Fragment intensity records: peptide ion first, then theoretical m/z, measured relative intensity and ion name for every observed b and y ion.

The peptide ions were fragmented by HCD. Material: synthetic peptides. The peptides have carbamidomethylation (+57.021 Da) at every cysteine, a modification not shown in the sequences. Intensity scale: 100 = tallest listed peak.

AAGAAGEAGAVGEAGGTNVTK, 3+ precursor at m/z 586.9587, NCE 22
143.081 25 b2+
271.140 25 b4+
619.341 25 y6+
676.362 100 y7+
709.350 50 y16++
727.337 75 b10+
744.868 50 y17++
747.400 50 y8+
808.897 75 y19++
826.405 50 b11+
933.464 50 y10+
1012.469 25 b13+

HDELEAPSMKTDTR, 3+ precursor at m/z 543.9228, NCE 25
175.119 12 y1+
253.093 12 b2+
276.167 88 y2+
468.234 24 y8++
492.241 18 y4+
503.753 24 y9++
620.336 12 y5+
624.262 18 b5+
677.801 100 b12++
689.338 18 y12++
695.299 24 b6+
746.851 24 y13++
838.409 6 y7+
879.384 6 b8+
935.461 12 y8+

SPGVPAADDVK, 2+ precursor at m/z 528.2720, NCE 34
147.113 4 y1+
185.092 11 b2+
242.114 52 b3+
246.181 11 y2+
341.182 17 b4+
358.185 7 y7++
361.208 4 y3+
476.235 3 y4+
484.756 3 y10++
547.272 5 y5+
618.309 4 y6+
715.362 100 y7+
810.363 1 b9+
814.430 2 y8+
871.452 9 y9+

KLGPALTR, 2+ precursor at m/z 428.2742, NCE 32
175.119 6 y1+
242.186 5 b2+
276.167 2 y2+
279.174 4 y5++
299.208 2 b3+
389.251 2 y3+
460.288 4 y4+
557.341 15 y5+
614.362 100 y6+
727.446 54 y7+

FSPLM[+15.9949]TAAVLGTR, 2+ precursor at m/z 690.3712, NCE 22
235.108 2 b2+
333.188 3 y3+
445.245 2 b4+
446.272 3 y4+
545.341 2 y5+
573.321 100 y11++
592.280 2 b5+
616.378 4 y6+
616.837 5 y12++
687.415 3 y7+
788.462 5 y8+
934.470 1 b9+
935.498 5 y9+
1048.582 1 y10+
1145.635 2 y11+

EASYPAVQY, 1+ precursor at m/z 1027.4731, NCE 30
288.119 18 b3+
310.140 32 y2+
409.208 12 y3+
548.235 8 b5+
577.298 100 y5+
619.272 9 b6+

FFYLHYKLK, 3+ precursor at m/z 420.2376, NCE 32
147.113 54 y1+
260.197 48 y2+
295.144 20 b2+
344.711 99 y5++
388.292 37 y3+
401.253 41 y6++
458.207 3 b3+
482.784 51 y7++
551.355 83 y4+
556.319 40 y8++
688.414 100 y5+
801.498 51 y6+
964.561 9 y7+

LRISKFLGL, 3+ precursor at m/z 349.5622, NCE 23
132.102 100 y1+
189.123 50 y2+
270.192 24 b2+
373.240 15 b6++
383.277 9 b3+
429.782 32 b7++
449.276 20 y4+
458.292 67 b8++
467.298 34 y8++
470.309 21 b4+
577.371 15 y5+
598.404 26 b5+
664.403 12 y6+
745.472 12 b6+

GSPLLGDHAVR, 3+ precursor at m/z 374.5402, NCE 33
145.061 25 b2+
175.119 34 y1+
241.645 39 y4++
274.187 18 y2+
299.159 15 y5++
327.670 59 y6++
345.224 52 y3+
384.212 97 y7++
440.754 24 y8++
482.283 82 y4+
489.280 7 y9++
597.310 13 y5+
654.332 100 y6+
767.416 60 y7+
880.500 18 y8+

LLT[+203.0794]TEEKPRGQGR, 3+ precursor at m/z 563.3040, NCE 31
175.119 15 y1+
227.175 43 b2+
399.738 59 y7++
417.220 18 y4+
464.260 46 y8++
528.781 31 y9++
579.305 52 y10++
670.374 23 y6+
731.368 100 y11++
798.469 30 y7+

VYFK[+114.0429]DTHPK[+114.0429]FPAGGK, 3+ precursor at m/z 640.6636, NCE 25
147.113 2 y1+
261.156 2 y3+
263.139 19 b2+
410.207 1 b3+
429.246 4 y5+
458.256 14 y8++
503.243 1 b7++
526.785 2 y9++
576.314 1 y6+
577.309 18 y10++
634.823 13 y11++
652.345 2 b4+
746.373 1 b10++
755.892 29 y12++
767.372 5 b5+
829.426 100 y13++
830.418 14 b12++
887.439 1 b14++
910.958 23 y14++
915.505 12 y8+
1005.479 4 b7+

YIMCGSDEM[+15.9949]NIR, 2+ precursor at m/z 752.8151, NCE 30
175.119 19 y1+
277.155 96 b2+
402.246 9 y3+
408.195 13 b3+
549.221 40 y9++
614.741 41 y10++
678.324 15 y5+
793.351 16 y6+
880.383 17 y7+
937.404 100 y8+
1097.435 84 y9+
1228.475 86 y10+